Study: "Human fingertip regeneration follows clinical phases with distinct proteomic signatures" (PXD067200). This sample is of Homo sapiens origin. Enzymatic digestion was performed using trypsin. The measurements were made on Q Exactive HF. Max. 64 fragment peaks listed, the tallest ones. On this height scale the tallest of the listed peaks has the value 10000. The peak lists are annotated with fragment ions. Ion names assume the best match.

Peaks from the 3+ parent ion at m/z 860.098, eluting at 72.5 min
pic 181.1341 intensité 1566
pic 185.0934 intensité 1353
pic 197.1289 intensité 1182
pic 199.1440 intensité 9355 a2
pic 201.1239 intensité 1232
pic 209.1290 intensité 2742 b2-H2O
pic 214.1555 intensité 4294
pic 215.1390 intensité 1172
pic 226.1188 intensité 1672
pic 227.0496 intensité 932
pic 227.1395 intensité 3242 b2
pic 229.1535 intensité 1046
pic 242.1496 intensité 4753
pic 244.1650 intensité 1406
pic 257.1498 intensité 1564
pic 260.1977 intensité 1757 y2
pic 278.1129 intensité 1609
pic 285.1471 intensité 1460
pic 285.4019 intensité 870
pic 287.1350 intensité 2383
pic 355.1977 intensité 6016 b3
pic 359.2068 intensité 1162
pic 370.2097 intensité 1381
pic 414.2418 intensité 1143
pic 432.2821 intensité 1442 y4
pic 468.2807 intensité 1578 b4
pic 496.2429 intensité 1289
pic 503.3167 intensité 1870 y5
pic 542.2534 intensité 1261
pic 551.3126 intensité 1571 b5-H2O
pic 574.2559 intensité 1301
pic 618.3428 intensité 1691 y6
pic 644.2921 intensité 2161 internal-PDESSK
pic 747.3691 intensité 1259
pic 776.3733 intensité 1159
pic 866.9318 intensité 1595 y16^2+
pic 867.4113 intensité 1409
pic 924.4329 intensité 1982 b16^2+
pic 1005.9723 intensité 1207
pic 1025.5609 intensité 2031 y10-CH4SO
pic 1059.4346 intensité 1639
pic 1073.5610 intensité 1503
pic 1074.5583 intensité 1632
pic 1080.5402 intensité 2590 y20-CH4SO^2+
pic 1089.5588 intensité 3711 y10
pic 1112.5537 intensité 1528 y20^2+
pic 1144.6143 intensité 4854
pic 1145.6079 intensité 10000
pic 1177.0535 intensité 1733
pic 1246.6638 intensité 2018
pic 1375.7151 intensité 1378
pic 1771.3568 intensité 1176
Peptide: (ac)-AIQLTYNPDESSKPNM(ox)IDAATLK
Confidence: long shot, 35%
Other candidates: none